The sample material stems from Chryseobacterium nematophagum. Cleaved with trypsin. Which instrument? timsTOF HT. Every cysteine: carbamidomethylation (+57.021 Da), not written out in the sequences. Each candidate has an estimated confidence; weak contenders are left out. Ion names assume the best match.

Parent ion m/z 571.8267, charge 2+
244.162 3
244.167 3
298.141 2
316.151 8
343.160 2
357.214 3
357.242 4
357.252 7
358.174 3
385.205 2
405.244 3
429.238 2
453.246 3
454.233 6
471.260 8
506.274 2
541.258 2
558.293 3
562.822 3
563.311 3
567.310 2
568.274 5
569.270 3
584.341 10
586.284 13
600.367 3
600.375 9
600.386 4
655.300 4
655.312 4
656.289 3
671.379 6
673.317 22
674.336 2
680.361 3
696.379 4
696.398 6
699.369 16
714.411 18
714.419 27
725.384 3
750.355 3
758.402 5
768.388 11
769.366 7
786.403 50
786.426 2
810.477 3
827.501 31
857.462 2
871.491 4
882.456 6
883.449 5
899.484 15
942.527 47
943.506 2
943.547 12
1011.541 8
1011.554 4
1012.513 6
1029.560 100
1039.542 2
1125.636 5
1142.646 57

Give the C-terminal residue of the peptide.
Lysine, symbol K.

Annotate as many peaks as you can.
1029.560 → y_9
1142.646 → parent
786.403 → b_7
942.527 → y_8
827.501 → y_7
714.411 → y_6
899.484 → b_8
768.388 → b_7-H2O
600.375 → y_5
471.260 → internal-DINK
1011.541 → y_9-H2O
316.151 → b_3
357.252 → y_3
769.366 → b_7-NH3
882.456 → b_8-NH3
671.379 → b_6
696.398 → y_6-H2O
758.402 → a_7
871.491 → a_8
244.167 → y_2
358.174 → internal-NKD
562.822 → parent-H2O++
357.214 → internal-KDL
810.477 → y_7-NH3
563.311 → parent-NH3++
405.244 → y_7-H2O++
343.160 → internal-DIN
506.274 → y_9-H2O++
298.141 → b_3-H2O
429.238 → b_4

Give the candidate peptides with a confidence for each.
ISDINKDLPK (0.99)

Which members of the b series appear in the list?
b3, b4, b6, b7 and b8.

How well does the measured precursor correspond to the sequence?
m/z calculated: 571.8244. Resulting error: +4.0 ppm.

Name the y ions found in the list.
y2, y3, y5, y6, y7, y8 and y9.